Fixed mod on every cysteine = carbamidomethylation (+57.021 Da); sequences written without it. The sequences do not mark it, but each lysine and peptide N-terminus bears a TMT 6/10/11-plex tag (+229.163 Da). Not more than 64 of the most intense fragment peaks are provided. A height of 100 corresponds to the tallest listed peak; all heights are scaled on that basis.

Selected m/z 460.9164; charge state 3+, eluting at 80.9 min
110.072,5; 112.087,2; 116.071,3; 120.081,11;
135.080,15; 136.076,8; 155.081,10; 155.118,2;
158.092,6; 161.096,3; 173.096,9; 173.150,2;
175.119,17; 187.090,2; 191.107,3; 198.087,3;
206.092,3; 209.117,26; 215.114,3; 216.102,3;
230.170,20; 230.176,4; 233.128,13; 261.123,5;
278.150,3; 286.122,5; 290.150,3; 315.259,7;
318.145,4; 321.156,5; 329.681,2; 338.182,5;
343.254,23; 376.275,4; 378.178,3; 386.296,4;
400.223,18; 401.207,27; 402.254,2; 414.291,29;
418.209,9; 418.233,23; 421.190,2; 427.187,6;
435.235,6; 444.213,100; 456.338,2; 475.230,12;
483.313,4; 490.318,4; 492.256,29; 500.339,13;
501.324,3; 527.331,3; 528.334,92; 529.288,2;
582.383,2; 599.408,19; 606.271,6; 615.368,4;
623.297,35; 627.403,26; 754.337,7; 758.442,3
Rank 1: LANVMMGPYR, confident
Modified residues: only the fixed ones
Chemical formula: C58[13C]4H102N15[15N]O15S2
Theoretical neutral mass: 1379.7257 Da
Share of listed intensity explained: 57%
Bonds covered: 9 of 9
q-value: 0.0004
Species: Homo sapiens
Measured neutral mass: 1379.727 Da
Peak assignments: 112.087 Imm-R-NH3; 136.076 Imm-Y; 155.081 int(GP); 158.092 y1-NH3; 175.119 y1; 230.170 cleaved tag; 233.128 int(PY-CO); 261.123 int(PY); 286.122 int(MGP); 315.259 a1; 318.145 int(GPY); 321.156 y2-NH3; 338.182 y2; 343.254 b1; 386.296 a2; 414.291 b2; 418.209 y3-NH3; 435.235 y3; 475.230 y4-NH3; 492.256 y4; 500.339 a3; 528.334 b3; 599.408 a4; 606.271 y5-NH3; 623.297 y5; 627.403 b4; 754.337 y6; 758.442 b5

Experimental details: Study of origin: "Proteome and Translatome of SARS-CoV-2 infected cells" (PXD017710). Sample organism: Homo sapiens. Conditions of this sample: run type: fraction series; material: cells; fraction: 7. Protein digestion was performed with trypsin. Instrument = Q Exactive HF; fragmentation = HCD.